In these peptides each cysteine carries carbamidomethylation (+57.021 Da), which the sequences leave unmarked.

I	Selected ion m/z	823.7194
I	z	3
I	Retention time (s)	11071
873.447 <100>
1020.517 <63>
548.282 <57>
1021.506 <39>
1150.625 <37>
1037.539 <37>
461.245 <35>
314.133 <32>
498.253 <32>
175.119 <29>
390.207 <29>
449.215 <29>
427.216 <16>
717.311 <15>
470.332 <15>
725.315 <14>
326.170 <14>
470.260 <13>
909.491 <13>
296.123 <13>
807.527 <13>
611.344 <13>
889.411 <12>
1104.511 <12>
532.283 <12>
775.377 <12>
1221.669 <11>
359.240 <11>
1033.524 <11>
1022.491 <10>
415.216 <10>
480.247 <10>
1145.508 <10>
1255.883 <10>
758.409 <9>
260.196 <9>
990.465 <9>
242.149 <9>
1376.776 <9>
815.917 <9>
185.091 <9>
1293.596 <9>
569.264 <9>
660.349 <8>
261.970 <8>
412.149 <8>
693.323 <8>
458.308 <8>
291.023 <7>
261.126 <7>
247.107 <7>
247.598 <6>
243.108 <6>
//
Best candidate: RYEVPIDFPTM(+15.99)NTNDQAATNR
Est. probability: 0.99
Modifications: oxidation on M11 | Chemical formula: C104H161N31O37S | Error: -1.1 ppm | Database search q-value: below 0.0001
Assignments: b7 at 873.447, b8 at 1020.517, b4 at 548.282, y4 at 461.245, y1 at 175.119, y3 at 390.207, b3 at 449.215, y13^2 at 725.315, internal-EVP at 326.170, y8 at 889.411, y10 at 1104.511, y5 at 532.283, y7 at 775.377, b6 at 758.409, y9 at 990.465, y6 at 660.349, y13-CH4SO^2 at 693.323

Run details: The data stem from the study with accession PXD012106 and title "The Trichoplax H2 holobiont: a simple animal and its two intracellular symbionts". Species sampled: Trichoplax sp. H2. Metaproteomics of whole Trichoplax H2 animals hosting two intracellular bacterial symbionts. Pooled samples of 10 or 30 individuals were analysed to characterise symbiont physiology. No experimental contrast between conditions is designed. Experimental condition: material: whole animals. The peptides come from proteins digested with trypsin. Instrument = Q Exactive; fragmentation = HCD.